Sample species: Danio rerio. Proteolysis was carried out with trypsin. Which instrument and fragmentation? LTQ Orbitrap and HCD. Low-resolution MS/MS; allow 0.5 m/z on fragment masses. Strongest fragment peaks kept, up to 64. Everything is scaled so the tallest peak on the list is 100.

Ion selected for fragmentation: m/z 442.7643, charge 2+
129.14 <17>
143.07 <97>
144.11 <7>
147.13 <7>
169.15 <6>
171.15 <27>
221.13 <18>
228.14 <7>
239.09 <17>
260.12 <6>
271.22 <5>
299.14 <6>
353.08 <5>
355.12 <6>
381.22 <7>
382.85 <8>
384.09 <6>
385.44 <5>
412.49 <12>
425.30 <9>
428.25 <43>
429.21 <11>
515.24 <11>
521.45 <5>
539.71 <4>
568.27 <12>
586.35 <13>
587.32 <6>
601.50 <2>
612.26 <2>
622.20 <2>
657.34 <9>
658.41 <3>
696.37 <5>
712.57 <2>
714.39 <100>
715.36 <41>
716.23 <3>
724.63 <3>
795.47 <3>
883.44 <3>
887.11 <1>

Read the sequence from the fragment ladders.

The precursor ion (m/z 442.7643, charge 2+) has a neutral mass of 883.514 Da.

The y-ion series, read from the C-terminus, with a start of 19.018 (water plus a proton):
y1 147.13: +128.11 = K/Q
y2 260.12: +112.99 = L/I
y4 428.25: +168.13 = a gap that could be A + P
y5 515.24: +86.99 = S
y6 586.35: +71.11 = A
y7 657.34: +70.99 = A
y8 714.39: +57.05 = G
Mass difference, last y ion to MH+: 170.13 = a gap that could be A + V, or G + L/I

b fragments, read from the N-terminus, starting with one proton (1.007):
b2 171.15: +170.14 = a gap that could be A + V, or G + L/I
b3 228.14: +56.99 = G
b4 299.14: +71.00 = A

Putting the steps together: [170.14 Da]GAAS[168.13 Da]L(K/Q). This is not a full sequence. L is written for L/I.

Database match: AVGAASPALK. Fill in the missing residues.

AV accounts for the 170.14 gap (calc. 170.106).
PA accounts for the 168.13 gap (calc. 168.090).
The peptide's calculated mass is 883.513 Da.

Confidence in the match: confident, 99%
Assigned peaks:
ion	m/z
y1	147.13
y2	260.12
y4	428.25
y5	515.24
y6	586.35
y7	657.34
y8	714.39
b2	171.15
b3	228.14
b4	299.14
y1-H2O	129.14
y6-H2O	568.27
y8-H2O	696.37
y9-H2O	795.47
a2	143.07
a4	271.22
y4 13C	429.21
y6 13C	587.32
y7 13C	658.41
y8 13C	715.36